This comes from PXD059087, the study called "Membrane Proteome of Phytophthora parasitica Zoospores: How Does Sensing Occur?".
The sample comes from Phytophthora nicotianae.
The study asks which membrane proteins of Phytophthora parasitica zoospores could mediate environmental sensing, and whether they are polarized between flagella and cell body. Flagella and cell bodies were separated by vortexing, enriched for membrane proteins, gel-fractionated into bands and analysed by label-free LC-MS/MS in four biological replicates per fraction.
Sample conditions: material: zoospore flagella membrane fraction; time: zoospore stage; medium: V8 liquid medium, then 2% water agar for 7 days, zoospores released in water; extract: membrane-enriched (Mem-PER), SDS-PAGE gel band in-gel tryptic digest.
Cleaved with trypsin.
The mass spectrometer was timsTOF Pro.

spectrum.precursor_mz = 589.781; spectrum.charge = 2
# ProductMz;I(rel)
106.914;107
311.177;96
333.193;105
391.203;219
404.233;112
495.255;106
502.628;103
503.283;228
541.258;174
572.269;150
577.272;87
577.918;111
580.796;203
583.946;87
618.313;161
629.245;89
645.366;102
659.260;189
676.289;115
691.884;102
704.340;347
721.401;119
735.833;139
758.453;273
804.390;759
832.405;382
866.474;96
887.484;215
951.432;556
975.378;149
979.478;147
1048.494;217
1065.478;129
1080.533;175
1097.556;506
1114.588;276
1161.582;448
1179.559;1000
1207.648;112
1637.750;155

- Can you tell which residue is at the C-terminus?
  Lysine (K)

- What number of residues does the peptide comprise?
  Length: 10 residues.

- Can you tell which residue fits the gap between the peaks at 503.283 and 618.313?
  A residue mass of 115.027, that of aspartate (D), matches the observed gap of 115.030.

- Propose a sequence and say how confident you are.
  LNM[+15.9949]WDIGGQ[+0.9840]K
Match confidence: 90%

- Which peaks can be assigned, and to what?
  {"y5": 503.28, "y6": 618.31, "b5-NH3": 659.26, "b5": 676.29, "y7": 804.39, "y8": 951.43, "y9": 1065.48}